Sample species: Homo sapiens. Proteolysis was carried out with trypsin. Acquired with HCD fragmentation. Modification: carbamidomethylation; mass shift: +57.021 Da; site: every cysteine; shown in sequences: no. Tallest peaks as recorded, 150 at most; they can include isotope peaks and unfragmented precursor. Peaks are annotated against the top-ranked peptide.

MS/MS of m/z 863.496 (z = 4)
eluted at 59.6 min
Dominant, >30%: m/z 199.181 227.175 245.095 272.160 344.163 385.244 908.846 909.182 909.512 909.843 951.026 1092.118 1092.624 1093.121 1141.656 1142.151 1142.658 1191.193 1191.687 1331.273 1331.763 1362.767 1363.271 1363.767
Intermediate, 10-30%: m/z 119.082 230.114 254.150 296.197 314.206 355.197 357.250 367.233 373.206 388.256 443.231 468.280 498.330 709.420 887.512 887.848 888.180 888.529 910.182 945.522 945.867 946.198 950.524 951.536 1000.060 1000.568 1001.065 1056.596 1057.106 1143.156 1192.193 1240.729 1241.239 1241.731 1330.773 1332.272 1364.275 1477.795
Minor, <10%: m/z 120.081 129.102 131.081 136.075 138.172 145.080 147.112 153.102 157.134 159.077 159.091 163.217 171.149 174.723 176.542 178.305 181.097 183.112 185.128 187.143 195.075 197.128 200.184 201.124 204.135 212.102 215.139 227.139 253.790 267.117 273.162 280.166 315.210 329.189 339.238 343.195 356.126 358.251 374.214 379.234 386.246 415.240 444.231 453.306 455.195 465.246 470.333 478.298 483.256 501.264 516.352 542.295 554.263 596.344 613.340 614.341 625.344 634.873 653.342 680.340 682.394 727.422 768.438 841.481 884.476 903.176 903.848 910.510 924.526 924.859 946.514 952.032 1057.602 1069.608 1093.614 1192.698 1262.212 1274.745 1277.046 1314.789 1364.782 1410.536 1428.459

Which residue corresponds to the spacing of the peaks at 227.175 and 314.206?
The residue mass of serine (S) is 87.032, which matches the gap of 87.031.

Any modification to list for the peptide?
Modified: yes (oxidation on M9).

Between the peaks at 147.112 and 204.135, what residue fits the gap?
Delta = 57.023; match: glycine (G) (residue mass 57.021).

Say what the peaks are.
147.112 [y1]; 204.135 [y2]; 388.256 [y4]; 516.352 [y5]; 950.524 [y17++]; 1000.060 [y18++]; 1056.596 [y19++]; 1092.118 [y20++]; 1141.656 [y21++]; 1191.193 [y22++]; 1240.729 [y23++]; 1362.767 [y25++]; 908.846 [y25+++]; 227.175 [b2]; 314.206 [b3]; 385.244 [b4]; 498.330 [b5]; 727.422 [b7]; 129.102 [y1-H2O]; 1330.773 [y25-CH4SO++]; 296.197 [b3-H2O]; 367.233 [b4-H2O]; 709.420 [b7-H2O]; 199.181 [a2]; 357.250 [a4]; 470.333 [a5]; 131.081 [int. SA-CO]; 157.134 [int. AI-CO]; 159.077 [int. SA]; 183.112 [int. LS-H2O]; 185.128 [int. AI]; 187.143 [int. IT-CO]; 197.128 [int. IT-H2O]; 201.124 [int. LS]; 212.102 [int. TQ-H2O]; 215.139 [int. IT]; 230.114 [int. TQ]; 245.095 [int. PM[Oxidation]]; 254.150 [int. LSA-H2O]; 272.160 [int. LSA]; 343.195 [int. ITQ]; 344.163 [int. PM[Oxidation]V]; 373.206 [int. SAIT]; 443.231 [int. PM[Oxidation]VV]; 613.340 [int. PM[Oxidation]VVVA]; 136.075 [immonium Y]; 200.184 [a2 13C]; 273.162 [int. LSA 13C]; 315.210 [b3 13C]; 358.251 [a4 13C]; 374.214 [int. SAIT 13C]; 386.246 [b4 13C]; 444.231 [int. PM[Oxidation]VV 13C]; 614.341 [int. PM[Oxidation]VVVA 13C]; 909.182 [y25+++ 13C]; 909.512 [y25+++ 13C2]; 909.843 [y25+++ 13C3]; 951.026 [y17++ 13C]; 1000.568 [y18++ 13C]; 1001.065 [y18++ 13C2]; 1057.106 [y19++ 13C]; 1057.602 [y19++ 13C2]; 1092.624 [y20++ 13C]; 1093.121 [y20++ 13C2]; 1093.614 [y20++ 13C3]; 1142.151 [y21++ 13C]; 1142.658 [y21++ 13C2]; 1143.156 [y21++ 13C3]; 1191.687 [y22++ 13C]; 1192.193 [y22++ 13C2]; 1192.698 [y22++ 13C3]; 1241.239 [y23++ 13C]; 1241.731 [y23++ 13C2]; 1331.273 [y25-CH4SO++ 13C]; 1363.271 [y25++ 13C]; 1363.767 [y25++ 13C2]; 1364.275 [y25++ 13C3]

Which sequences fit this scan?
ILSAITQPM[Oxidation]VVVAIVGLYRTGKSYLMNKLAGK
Certainty: near certain